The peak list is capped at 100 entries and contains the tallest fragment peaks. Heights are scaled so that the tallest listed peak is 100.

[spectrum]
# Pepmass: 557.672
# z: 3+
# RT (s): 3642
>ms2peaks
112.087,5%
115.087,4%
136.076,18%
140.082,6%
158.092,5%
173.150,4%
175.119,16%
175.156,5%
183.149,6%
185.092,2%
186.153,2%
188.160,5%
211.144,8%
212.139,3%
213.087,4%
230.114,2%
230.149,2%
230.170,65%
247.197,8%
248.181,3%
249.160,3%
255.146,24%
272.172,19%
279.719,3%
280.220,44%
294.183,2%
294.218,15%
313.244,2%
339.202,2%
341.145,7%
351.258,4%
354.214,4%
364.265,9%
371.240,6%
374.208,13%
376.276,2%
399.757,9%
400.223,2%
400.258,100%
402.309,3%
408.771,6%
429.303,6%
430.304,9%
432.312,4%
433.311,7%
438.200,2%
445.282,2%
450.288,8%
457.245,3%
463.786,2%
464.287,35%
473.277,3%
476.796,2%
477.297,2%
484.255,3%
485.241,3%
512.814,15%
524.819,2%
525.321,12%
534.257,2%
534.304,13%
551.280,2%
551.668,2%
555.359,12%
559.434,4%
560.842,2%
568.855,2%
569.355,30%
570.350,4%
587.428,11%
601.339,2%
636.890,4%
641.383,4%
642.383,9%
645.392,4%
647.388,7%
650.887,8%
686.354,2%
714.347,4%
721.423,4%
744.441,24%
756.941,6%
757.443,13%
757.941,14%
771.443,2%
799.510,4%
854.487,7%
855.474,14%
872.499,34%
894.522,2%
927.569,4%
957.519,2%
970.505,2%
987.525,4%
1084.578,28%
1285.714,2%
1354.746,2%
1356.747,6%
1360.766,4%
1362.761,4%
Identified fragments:
400.258	b(3)^2+
230.170	intact tag
464.287	b(4)^2+
872.499	y(7)
569.355	b(6)^2+
1084.578	y(9)
744.441	y(6)
255.146	y(2)-NH3
272.172	y(2)
136.076	imm Y
175.119	y(1)
294.218	b(1)^2+
512.814	b(5)^2+
855.474	y(7)-NH3
534.304	y(4)
374.208	int PLY
587.428	b(1)
650.887	b(7)^2+
211.144	int PL
341.145	int PDQ
647.388	y(5)
183.149	int PL-CO
371.240	y(3)
158.092	y(1)-NH3
112.087	imm R-NH3
799.510	b(3)
714.347	int PDQPLY
354.214	y(3)-NH3
213.087	int PD
987.525	y(8)
559.434	a(1)
927.569	b(4)
473.277	int PLYV
970.505	y(8)-NH3
560.842	b(6)-NH3^2+
438.200	int PDQP
185.092	int PD-CO
551.668	p-H2O^3+
551.280	int PDQPL
339.202	int QPL
Sequence: [+229.1629]-K[+229.1629]PDQPLYVPR
Match confidence: 99%
Molecular formula: C72[13C]8H129N17[15N]2O19
Calculated mass: 1669.9921 Da
From protein: R3H and coiled-coil domain-containing protein 1 (R3HCC1, Q9Y3T6)
Species: Homo sapiens
Stretches of unproven order: none

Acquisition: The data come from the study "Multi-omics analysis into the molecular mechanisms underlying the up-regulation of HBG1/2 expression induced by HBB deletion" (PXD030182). Sample species: Homo sapiens. FASP trypsin digestion, 6-plex TMT labelling, HPLC peptide fractionation, TiO2 phosphopeptide enrichment; nano-LC (EASY-nLC 1000) C18 gradient with formic acid/acetonitrile, Orbitrap Exploris 480, DDA top-15 HCD. Experimental condition: strain: HUDEP2; material: cells; mixed conditions: wild type and HBB knockout. The protease here was trypsin. The spectra were recorded with HCD fragmentation.